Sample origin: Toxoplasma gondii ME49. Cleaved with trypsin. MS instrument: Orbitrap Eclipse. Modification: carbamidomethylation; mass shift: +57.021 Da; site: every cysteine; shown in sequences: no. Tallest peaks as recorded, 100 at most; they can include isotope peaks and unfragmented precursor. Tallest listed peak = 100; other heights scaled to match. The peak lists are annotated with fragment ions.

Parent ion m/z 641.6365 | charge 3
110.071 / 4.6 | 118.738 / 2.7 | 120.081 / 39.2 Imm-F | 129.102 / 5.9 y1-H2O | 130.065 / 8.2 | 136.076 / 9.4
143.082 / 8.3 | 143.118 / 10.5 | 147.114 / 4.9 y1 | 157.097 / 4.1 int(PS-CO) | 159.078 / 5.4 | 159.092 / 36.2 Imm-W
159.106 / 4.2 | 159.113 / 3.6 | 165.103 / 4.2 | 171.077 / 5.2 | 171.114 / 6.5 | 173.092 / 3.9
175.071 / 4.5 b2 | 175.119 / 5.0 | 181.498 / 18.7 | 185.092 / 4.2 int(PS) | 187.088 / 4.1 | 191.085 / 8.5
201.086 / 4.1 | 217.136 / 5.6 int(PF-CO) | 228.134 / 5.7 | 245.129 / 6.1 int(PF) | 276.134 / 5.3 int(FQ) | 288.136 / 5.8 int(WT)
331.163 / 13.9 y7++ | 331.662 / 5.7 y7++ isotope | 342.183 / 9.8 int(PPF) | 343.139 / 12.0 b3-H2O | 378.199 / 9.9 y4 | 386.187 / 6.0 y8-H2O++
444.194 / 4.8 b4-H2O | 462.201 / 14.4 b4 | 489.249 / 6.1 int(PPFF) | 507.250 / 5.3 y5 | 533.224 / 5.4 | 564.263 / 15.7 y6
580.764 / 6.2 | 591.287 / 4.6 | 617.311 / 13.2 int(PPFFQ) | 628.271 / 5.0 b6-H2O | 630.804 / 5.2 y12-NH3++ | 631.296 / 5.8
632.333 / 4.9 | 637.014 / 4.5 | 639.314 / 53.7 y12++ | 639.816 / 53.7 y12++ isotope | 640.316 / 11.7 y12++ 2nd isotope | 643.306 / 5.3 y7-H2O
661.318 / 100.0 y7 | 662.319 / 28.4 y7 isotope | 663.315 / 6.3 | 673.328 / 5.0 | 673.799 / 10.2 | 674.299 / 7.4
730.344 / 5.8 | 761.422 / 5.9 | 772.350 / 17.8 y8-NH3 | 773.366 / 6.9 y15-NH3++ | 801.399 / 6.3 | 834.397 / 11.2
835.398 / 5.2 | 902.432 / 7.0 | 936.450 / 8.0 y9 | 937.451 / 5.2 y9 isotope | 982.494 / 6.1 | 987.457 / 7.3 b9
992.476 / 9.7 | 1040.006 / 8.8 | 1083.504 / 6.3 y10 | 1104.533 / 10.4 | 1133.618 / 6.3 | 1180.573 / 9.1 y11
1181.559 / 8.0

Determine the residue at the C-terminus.
K, lysine.

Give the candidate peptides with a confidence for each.
SSWTPSPPFFQPGEGSSK (0.99)

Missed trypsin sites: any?
Zero.

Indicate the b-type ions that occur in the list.
b2, b4 and b9.